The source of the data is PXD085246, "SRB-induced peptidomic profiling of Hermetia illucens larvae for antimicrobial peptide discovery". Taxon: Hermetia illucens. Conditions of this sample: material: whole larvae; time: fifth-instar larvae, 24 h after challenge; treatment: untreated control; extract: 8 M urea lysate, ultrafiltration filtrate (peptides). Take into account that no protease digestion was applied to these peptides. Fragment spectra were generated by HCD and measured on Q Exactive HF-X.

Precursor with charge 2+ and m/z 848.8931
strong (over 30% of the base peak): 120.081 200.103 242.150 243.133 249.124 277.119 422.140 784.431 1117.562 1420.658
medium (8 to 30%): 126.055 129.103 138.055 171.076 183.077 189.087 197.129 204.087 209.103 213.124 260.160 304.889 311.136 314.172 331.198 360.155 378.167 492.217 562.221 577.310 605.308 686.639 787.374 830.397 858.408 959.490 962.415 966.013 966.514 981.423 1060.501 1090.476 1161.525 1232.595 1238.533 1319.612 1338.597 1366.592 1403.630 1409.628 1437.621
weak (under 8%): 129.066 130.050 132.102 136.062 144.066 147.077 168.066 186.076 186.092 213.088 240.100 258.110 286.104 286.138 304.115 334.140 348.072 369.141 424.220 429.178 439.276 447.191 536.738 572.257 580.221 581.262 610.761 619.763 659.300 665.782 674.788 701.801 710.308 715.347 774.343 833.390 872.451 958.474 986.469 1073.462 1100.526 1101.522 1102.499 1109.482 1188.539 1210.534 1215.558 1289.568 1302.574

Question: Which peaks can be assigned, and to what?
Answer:
132.102,y1
260.160,y2
331.198,y3
872.451,y7
959.490,y8
1117.562,y10
1232.595,y11
1319.612,y12
1420.658,y13
277.119,b2
378.167,b3
580.221,b5
981.423,b9
1109.482,b10
1238.533,b11
619.763,b11++
1366.592,b12
1437.621,b13
242.150,y2-H2O
243.133,y2-NH3
314.172,y3-NH3
1100.526,y10-NH3
1215.558,y11-NH3
1302.574,y12-NH3
1403.630,y13-NH3
360.155,b3-H2O
447.191,b4-H2O
562.221,b5-H2O
610.761,b11-H2O++
674.788,b12-H2O++
710.308,b13-H2O++
774.343,b14-H2O++
249.124,a2
1210.534,a11
1338.597,a12
1409.628,a13
171.076,int(TS-H2O)
189.087,int(TS)
200.103,int(QA)
240.100,int(QE-H2O)
258.110,int(QE)
286.104,int(TSD-H2O)
304.115,int(TSD)
120.081,F immonium
1101.522,y10-NH3 isotope

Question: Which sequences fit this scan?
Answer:
* FETSDGTSRQEQAQL (confidence 0.99)

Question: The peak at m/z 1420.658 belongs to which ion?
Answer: Ion: y13. m/z: 1420.658. Corresponds to the last 13 residues (TSDGTSRQEQAQL), charge 1+.

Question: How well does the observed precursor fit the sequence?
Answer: Against the calculated m/z of 848.8923, the error is +1.0 ppm.

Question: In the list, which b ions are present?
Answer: b2, b3, b5, b9, b10, b11, b12 and b13.

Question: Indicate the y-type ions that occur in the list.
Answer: y1, y2, y3, y7, y8, y10, y11, y12 and y13.